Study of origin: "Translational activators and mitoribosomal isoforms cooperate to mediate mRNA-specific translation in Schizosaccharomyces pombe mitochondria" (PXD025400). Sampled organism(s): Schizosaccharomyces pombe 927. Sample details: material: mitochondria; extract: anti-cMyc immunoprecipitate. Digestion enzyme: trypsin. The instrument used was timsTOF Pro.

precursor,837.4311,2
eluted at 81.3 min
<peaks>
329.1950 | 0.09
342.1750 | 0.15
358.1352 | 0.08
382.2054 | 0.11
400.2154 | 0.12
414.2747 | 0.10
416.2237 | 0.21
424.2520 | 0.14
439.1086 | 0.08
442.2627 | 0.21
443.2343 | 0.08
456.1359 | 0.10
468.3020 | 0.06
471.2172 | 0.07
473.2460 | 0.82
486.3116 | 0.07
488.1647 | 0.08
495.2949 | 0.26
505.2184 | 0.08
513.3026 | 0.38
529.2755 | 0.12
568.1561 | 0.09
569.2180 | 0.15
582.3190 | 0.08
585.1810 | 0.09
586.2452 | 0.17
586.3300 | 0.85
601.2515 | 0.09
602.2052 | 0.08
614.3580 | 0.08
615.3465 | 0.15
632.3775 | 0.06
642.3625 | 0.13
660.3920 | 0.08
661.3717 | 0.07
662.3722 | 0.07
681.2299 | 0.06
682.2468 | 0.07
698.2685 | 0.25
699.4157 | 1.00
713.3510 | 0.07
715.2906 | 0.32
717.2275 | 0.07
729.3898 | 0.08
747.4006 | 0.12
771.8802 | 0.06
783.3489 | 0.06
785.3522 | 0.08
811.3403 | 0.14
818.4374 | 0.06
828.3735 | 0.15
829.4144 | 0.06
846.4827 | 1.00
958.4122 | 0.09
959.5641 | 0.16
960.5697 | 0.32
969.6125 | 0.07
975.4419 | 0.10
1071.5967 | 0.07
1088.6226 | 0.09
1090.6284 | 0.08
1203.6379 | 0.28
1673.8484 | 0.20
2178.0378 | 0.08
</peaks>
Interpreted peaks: 329.20 y3 +GPR, 416.22 y4 +S, 473.25 y5 +G, 586.33 y6 +L, 699.42 y7 +L, 846.48 y8 +F, 959.56 y9 +L, 1088.62 y10 +E, 1203.64 y11 +D, 342.18 b3 +INN, 471.22 b4 +E, 586.25 b5 +D, 715.29 b6 +E, 828.37 b7 +L, 975.44 b8 +F, 1071.60 y10-NH3, 771.88 y14-H2O²⁺, 569.22 b5-NH3, 698.27 b6-NH3, 811.34 b7-NH3, 958.41 b8-NH3, 1673.85 prec, 358.14 int. NNE, 488.16 int. NEDE
Suggested sequence: INNEDELFLLGSGPR
Posterior probability: 99%
Other possibilities: none in contention
Precursor mass error: +3.3 ppm
Intensity explained: 61%
Backbone bonds with an ion: 10 of 14
Organism: Schizosaccharomyces pombe
Order taken from the database: I1-N3, G13-R15